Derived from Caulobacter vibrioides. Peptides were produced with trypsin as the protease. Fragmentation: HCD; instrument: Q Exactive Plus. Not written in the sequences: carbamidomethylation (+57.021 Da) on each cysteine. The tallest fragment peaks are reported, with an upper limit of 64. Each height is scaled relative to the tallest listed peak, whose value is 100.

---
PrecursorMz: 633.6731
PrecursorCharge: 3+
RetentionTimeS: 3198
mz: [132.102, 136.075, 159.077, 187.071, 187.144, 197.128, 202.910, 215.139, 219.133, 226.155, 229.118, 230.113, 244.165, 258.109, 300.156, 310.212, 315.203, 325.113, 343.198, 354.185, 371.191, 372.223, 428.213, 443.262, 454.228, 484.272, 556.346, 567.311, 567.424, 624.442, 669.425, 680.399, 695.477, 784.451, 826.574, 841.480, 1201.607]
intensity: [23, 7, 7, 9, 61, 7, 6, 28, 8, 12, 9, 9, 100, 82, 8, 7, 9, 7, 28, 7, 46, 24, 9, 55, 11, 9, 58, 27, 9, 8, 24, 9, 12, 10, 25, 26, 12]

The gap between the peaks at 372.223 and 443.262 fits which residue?
Observed 71.039, residue mass 71.037, matched to alanine (A).

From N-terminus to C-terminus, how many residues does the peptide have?
20 residues.

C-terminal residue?
K (lysine).

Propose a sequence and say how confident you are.
#1 AGEIITIDGSTGDILAGAPK: 0.99

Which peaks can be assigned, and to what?
244.165 -> y2; 315.203 -> y3; 372.223 -> y4; 443.262 -> y5; 556.346 -> y6; 669.425 -> y7; 784.451 -> y8; 841.480 -> y9; 1201.607 -> y13; 258.109 -> b3; 371.191 -> b4; 484.272 -> b5; 226.155 -> y2-H2O; 567.311 -> b6-H2O; 680.399 -> b7-H2O; 230.113 -> a3; 343.198 -> a4; 159.077 -> TG internal; 187.071 -> GE internal; 187.144 -> IT-CO internal; 197.128 -> IT-H2O internal; 215.139 -> IT internal; 229.118 -> ID internal; 300.156 -> GEI internal

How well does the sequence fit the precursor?
Referenced to the computed m/z of 633.6738, the error is -1.2 ppm.

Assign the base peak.
At m/z 244.165: y2, corresponding to the last 2 residues (PK), charge 1+.

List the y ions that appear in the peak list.
y2, y3, y4, y5, y6, y7, y8, y9 and y13.